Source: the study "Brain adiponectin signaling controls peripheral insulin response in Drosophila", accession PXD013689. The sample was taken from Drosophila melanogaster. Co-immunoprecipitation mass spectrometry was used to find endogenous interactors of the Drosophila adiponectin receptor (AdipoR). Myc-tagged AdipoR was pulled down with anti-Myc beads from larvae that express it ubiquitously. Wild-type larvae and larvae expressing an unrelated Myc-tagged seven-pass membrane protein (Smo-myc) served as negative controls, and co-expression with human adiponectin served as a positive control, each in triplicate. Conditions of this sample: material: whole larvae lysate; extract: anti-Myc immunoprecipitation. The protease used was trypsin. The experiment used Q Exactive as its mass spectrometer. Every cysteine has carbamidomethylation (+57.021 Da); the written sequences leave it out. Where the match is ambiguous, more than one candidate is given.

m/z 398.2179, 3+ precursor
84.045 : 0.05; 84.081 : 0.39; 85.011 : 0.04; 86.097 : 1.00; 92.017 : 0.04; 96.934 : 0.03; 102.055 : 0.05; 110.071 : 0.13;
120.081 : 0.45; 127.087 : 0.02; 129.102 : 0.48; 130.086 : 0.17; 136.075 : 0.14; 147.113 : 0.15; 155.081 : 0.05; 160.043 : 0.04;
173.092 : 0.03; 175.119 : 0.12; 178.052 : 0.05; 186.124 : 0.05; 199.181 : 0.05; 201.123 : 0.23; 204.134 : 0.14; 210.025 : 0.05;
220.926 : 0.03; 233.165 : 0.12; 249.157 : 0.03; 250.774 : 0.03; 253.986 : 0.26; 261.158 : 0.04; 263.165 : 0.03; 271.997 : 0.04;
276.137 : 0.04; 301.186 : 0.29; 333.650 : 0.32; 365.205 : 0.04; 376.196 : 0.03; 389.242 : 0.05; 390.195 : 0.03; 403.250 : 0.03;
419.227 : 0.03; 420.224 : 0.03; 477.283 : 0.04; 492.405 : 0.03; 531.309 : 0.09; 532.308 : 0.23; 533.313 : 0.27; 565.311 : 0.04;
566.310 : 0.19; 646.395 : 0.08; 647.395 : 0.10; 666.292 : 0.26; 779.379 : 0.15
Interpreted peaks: 147.11 is y1 +K, 204.13 is y2 +G, 301.19 is y3 +P, 365.21 is b3 +ARH, 276.14 is b5++ +EG, 666.29 is b6 +D, 333.65 is b6++, 779.38 is b7 +L, 390.20 is b7++, 129.10 is y1-H2O, 130.09 is y1-NH3, 186.12 is y2-H2O, 84.05 is immonium E-H2O, 84.08 is immonium K-NH3, 86.10 is immonium L/I, 102.06 is immonium E, 110.07 is immonium H
Match: ARHEGDLIPGK, near certain
Molecular formula: C51H85N17O16
Calculated monoisotopic mass: 1191.6360 Da
Mass error: -3.5 ppm
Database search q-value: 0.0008
Measured neutral mass: 1191.632 Da